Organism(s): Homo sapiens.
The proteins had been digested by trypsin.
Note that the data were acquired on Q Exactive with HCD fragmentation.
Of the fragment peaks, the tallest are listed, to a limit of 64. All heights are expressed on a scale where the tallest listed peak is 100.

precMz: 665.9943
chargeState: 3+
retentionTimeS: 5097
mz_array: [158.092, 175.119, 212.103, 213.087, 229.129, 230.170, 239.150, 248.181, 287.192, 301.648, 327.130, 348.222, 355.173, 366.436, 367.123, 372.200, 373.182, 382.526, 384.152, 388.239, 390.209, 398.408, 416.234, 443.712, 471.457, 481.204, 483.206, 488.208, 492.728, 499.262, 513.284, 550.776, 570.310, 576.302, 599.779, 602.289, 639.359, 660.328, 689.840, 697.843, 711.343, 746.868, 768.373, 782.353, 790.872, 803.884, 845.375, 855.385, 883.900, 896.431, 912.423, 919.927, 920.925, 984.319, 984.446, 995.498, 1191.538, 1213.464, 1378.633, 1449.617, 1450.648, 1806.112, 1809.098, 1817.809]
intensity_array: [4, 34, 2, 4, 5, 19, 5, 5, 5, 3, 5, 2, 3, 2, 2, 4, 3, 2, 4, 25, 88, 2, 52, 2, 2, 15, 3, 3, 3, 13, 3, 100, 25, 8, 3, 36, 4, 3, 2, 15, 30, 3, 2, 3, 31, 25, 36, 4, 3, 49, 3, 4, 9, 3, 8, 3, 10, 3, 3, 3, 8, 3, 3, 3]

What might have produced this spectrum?
[TMT6plex]-GEPGPNDVRGGEPDGSAR [very strong]

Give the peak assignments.
m/z 550.776: y11++
m/z 390.209: y4+
m/z 416.234: b2+
m/z 896.431: b7+
m/z 845.375: y9+
m/z 602.289: y6+
m/z 175.119: y1+
m/z 790.872: y16++
m/z 803.884: b14++
m/z 388.239: a2+
m/z 570.310: b4+
m/z 230.170: tag ion
m/z 481.204: internal PGPND
m/z 697.843: b12++
m/z 576.302: b9++
m/z 984.446: y10-NH3+
m/z 229.129: y2-NH3+
m/z 287.192: b1+
m/z 327.130: internal PND
m/z 158.092: y1-NH3+
m/z 384.152: internal GPND
m/z 213.087: internal PD
m/z 372.200: y4-H2O+
m/z 492.728: y10-NH3++
m/z 373.182: y4-NH3+
m/z 995.498: b8+
m/z 488.208: y5-NH3+
m/z 599.779: y12-NH3++
m/z 301.648: y6++
m/z 513.284: b3+
m/z 212.103: internal PN

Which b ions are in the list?
b1, b2, b3, b4, b7, b8, b9, b12 and b14.